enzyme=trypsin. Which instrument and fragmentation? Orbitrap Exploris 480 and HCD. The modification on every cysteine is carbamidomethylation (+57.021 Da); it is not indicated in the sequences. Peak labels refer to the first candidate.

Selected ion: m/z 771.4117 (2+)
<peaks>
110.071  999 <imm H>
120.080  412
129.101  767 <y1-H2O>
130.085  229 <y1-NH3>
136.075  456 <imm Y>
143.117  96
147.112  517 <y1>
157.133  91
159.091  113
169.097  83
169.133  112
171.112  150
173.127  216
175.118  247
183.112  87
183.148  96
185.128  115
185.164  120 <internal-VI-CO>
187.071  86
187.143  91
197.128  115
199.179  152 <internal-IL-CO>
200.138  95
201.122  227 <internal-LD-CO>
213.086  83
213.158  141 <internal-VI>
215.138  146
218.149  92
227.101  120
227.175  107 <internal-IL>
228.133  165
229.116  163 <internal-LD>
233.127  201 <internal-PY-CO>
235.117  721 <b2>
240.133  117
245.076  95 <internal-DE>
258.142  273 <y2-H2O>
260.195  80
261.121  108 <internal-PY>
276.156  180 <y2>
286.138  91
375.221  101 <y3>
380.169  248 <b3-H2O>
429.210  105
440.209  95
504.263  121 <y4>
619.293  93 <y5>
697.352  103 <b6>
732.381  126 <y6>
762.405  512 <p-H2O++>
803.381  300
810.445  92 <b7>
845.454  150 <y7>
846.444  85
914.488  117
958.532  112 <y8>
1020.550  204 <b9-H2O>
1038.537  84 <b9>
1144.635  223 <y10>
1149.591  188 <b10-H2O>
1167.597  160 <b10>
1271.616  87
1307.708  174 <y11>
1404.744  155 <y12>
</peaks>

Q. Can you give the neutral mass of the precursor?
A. 1540.809 Da, which is the difference m/z − 1.00728 multiplied by 2.

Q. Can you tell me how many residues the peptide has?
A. Residues: 13.

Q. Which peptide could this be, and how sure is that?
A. HPYSVILLDEVEK 0.99

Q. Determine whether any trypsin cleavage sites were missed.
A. No missed cleavages.

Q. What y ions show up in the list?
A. y1, y2, y3, y4, y5, y6, y7, y8, y10, y11 and y12.

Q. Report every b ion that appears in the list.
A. b2, b6, b7, b9 and b10.